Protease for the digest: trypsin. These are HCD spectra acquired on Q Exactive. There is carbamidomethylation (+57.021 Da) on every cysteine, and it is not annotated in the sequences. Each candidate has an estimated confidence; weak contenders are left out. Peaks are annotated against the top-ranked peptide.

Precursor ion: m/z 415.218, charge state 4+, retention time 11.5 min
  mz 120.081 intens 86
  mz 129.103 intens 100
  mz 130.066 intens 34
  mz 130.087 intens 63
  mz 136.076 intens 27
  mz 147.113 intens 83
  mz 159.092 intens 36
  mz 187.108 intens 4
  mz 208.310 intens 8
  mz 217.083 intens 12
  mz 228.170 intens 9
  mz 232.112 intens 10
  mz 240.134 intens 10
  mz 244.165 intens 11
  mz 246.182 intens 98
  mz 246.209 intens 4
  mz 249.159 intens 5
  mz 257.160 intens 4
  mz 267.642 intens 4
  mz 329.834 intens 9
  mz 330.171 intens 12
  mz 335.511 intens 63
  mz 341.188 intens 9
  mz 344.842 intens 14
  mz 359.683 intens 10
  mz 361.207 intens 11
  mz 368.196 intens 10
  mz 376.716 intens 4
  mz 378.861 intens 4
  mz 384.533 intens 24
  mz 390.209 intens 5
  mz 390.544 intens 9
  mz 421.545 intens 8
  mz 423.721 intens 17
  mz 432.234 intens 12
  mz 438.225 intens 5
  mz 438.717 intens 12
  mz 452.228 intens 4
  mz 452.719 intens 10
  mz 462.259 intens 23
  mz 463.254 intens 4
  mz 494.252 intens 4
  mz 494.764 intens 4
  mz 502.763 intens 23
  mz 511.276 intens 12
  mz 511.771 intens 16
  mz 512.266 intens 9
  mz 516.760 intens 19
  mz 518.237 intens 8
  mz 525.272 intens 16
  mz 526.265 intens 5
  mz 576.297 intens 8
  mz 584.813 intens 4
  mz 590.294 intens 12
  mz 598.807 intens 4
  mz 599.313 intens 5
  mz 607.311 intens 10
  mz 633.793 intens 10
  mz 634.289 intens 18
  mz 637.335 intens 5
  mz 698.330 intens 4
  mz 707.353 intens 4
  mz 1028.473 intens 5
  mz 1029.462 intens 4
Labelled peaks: 120.081 [imm F], 129.103 [y1-H2O], 130.087 [y1-NH3], 147.113 [y1], 159.092 [imm W], 217.083 [int TD], 228.170 [y2-H2O], 240.134 [b2-NH3], 246.182 [y2], 257.160 [b2], 361.207 [y3], 368.196 [b3-NH3], 423.721 [b7-NH3++], 432.234 [b7++], 462.259 [y4], 516.760 [b8-NH3++], 525.272 [b8++], 590.294 [b9-NH3++], 598.807 [b9++], 599.313 [b9++ isotope], 637.335 [y10++], 698.330 [b11-NH3++]
ID: KQQGHRQWFTDVK
Confidence: 0.99
Close rivals: n/a
Theoretical neutral mass: 1656.8485 Da
Intensity explained: 58%
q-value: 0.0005